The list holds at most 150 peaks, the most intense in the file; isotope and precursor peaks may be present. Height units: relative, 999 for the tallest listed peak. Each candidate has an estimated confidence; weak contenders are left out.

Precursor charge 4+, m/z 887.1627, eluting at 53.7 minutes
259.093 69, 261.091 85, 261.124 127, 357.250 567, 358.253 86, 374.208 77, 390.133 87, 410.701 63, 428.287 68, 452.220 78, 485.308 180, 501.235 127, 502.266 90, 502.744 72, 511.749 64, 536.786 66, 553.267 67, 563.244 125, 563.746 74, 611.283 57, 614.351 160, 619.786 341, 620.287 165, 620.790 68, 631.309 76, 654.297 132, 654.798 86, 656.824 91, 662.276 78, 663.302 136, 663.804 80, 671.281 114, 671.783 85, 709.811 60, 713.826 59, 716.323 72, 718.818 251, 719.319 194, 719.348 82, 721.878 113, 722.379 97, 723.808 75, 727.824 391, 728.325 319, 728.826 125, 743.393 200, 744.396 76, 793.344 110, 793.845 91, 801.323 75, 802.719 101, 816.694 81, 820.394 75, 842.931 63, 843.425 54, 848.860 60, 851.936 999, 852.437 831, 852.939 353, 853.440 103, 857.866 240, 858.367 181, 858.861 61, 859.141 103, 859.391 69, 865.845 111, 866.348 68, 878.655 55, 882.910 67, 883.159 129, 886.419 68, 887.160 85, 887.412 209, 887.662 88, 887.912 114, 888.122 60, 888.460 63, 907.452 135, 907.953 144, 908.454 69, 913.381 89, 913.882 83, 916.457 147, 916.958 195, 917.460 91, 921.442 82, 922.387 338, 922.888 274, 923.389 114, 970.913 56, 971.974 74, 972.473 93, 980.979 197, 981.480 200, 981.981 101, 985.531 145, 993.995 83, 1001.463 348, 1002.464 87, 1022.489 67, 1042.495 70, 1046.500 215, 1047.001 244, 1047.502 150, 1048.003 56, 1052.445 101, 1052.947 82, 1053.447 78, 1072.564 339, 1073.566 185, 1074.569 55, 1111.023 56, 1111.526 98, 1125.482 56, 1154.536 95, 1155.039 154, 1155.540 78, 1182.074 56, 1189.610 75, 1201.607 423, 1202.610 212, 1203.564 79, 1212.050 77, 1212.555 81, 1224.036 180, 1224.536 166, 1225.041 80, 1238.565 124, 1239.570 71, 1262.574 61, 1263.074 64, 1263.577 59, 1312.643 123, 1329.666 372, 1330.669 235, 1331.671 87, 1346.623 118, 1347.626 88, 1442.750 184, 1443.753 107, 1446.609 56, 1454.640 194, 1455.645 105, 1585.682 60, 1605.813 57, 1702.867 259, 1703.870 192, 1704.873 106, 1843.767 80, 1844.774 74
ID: LPQQDHTTTTDSEMEEPYLQ[Deamidated]ESKEEGAPLKL [80%]; alternatively PLQQDHTTTTDSEMEEPYLQ[Deamidated]ESKEEGAPLKL [5%]
The peaks leave doubt about the order of one residue pair.
Matched peaks (best match): 259.09 int(EE), 261.09 int(EM), 261.12 int(PY), 374.21 int(PYL), 390.13 int(EME), 410.70 b7++, 452.22 b8-H2O++, 502.74 b9-H2O++, 511.75 b9++, 553.27 b10-H2O++, 619.79 b11++, 620.29 b11++ iso1, 620.79 b11++ iso2, 654.30 b12-H2O++, 654.80 b12-H2O++ iso1, 663.30 b12++, 663.80 b12++ iso1, 718.82 b13-H2O++, 719.32 b13-H2O++ iso1, 719.35 b6, 727.82 b13++, 728.33 b13++ iso1, 728.83 b13++ iso2, 793.34 b14++, 793.85 b14++ iso1, 820.39 b7, 848.86 b15-H2O++, 857.87 b15++, 858.37 b15++ iso1, 858.86 b15++ iso2, 882.91 precursor-NH3++++, 883.16 precursor-NH3++++ iso1, 913.38 b16-H2O++, 913.88 b16-H2O++ iso1, 921.44 b8, 922.39 b16++, 922.89 b16++ iso1, 923.39 b16++ iso2, 970.91 b17++, 1022.49 b9, 1046.50 y18++, 1047.00 y18++ iso1, 1047.50 y18++ iso2, 1048.00 y18++ iso3, 1052.45 b18++, 1052.95 b18++ iso1, 1053.45 b18++ iso2, 1111.02 y19++, 1111.53 y19++ iso1, 1154.54 y20++, 1155.04 y20++ iso1, 1155.54 y20++ iso2, 1212.05 y21++, 1212.56 y21++ iso1, 1238.57 b11, 1239.57 b11 iso1, 1262.57 y22++, 1263.07 y22++ iso1, 1263.58 y22++ iso2, 1454.64 b13, 1455.65 b13 iso1, 1585.68 b14, 1843.77 b16, 1844.77 b16 iso1

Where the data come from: Derived from Homo sapiens. Sample conditions: strain: A549; material: cells; treatment: TNF-alpha; extract: diGly ubiquitin remnant enrichment, SCX fractionation; method: SILAC labelling; fraction: 2. The fragmentation method was HCD.